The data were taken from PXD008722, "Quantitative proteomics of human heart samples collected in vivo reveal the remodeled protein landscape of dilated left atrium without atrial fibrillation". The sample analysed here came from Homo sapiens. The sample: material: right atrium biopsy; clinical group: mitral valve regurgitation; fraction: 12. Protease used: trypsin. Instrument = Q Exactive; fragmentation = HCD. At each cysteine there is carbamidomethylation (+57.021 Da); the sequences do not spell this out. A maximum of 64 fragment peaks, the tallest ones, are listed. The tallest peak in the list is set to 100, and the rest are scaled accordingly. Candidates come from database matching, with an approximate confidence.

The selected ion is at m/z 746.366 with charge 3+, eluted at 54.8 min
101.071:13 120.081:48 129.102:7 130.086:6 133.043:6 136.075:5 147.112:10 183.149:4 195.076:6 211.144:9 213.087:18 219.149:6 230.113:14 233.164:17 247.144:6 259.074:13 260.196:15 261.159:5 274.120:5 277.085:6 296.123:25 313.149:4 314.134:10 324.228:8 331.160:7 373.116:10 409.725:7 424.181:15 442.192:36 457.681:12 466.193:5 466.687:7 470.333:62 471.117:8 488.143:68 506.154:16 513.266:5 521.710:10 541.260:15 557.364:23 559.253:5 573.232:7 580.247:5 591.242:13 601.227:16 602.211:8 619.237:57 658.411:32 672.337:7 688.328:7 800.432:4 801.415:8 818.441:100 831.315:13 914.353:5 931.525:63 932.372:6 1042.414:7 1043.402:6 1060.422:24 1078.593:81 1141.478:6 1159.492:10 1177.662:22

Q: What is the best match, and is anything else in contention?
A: EM(+15.99)NDLPDTQVFICTSPLLK, 99%

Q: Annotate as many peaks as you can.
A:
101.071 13 Imm-Q
120.081 48 Imm-F
129.102 7 y1-H2O
130.086 6 y1-NH3
133.043 6 Imm-C(cam)
136.075 5 ?
147.112 10 y1
183.149 4 int(LP-CO)
195.076 6 ?
211.144 9 int(LP)
213.087 18 b2-CH4SO
219.149 6 int(VF-CO)
230.113 14 int(TQ)
233.164 17 int(FI-CO)
247.144 6 int(VF)
259.074 13 b2-H2O
260.196 15 y2
261.159 5 int(FI)
274.120 5 int(IC)
277.085 6 b2
296.123 25 int(PDT-H2O)
313.149 4 ?
314.134 10 int(PDT)
324.228 8 int(PLL)
331.160 7 ?
373.116 10 b3-H2O
409.725 7 y7(2+)
424.181 15 ?
442.192 36 int(PDTQ)
457.681 12 ?
466.193 5 ?
466.687 7 ?
470.333 62 y4
471.117 8 ?
488.143 68 b4-H2O
506.154 16 b4
513.266 5 ?
521.710 10 ?
541.260 15 int(PDTQV)
557.364 23 y5
559.253 5 ?
573.232 7 ?
580.247 5 ?
591.242 13 a5
601.227 16 b5-H2O
602.211 8 b5-NH3
619.237 57 b5
658.411 32 y6
672.337 7 ?
688.328 7 int(PDTQVF)
800.432 4 y7-H2O
801.415 8 y7-NH3
818.441 100 y7
831.315 13 b7
914.353 5 b8-H2O
931.525 63 y8
932.372 6 b8
1042.414 7 b9-H2O
1043.402 6 b9-NH3
1060.422 24 b9
1078.593 81 y9
1141.478 6 b10-H2O
1159.492 10 b10
1177.662 22 y10

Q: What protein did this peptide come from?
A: 5'(3')-deoxyribonucleotidase, cytosolic type (NT5C, Q8TCD5), residues 86 to 104.

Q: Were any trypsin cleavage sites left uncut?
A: Count: 0.